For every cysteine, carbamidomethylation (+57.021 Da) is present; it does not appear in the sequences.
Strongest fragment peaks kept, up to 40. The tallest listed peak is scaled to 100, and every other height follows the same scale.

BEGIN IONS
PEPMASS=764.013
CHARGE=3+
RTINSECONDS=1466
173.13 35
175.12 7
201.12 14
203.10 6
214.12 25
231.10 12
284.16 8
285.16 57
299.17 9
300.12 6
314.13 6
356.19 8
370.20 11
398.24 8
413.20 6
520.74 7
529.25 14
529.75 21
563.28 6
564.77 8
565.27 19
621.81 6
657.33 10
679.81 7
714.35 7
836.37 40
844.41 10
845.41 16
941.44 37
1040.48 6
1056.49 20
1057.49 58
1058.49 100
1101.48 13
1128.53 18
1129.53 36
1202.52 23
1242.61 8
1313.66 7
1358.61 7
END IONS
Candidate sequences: {"SITESTPTDGVTCPSGHAETSR": 0.90}
Mods: only the fixed ones
Cleavages seen: 8 of 21
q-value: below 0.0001
Protein match: Uncharacterized protein (FRAAL0719, Q0RSR7)
Protein positions: 11-32
Protein's organism: Frankia alni
Observed mass: 2289.017 Da
Order not shown by the fragments: S1-I2, T3-T6, P7-D9, G10-V11, P14-H17, A18-S21
Annotation: 173.13: a(2), 175.12: y(1), 201.12: b(2), 284.16: b(3)-H2O, 314.13: internal PTD, 413.20: b(4)-H2O, 563.28: y(5), 679.81: y(13)²⁺, 836.37: y(16)²⁺, 941.44: y(9), 1101.48: y(10), 1202.52: y(11), 1358.61: y(13)
Looks chimeric with: VNALAPDHTATAGMR (2+), giving 214.12: b(2), 285.16: b(3), 398.24: b(4), 844.41: y(8), 1056.49: y(10)

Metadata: The sample comes from Frankia alni ACN14a. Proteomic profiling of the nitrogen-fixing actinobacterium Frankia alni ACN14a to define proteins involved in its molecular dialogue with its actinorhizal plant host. Proteins briefly run into SDS-PAGE, excised as a single band, trypsin-digested; peptides analysed by nanoLC-MS/MS on a Q Exactive HF. Recorded for this sample: strain: ACN14a. Enzyme used for proteolysis: trypsin.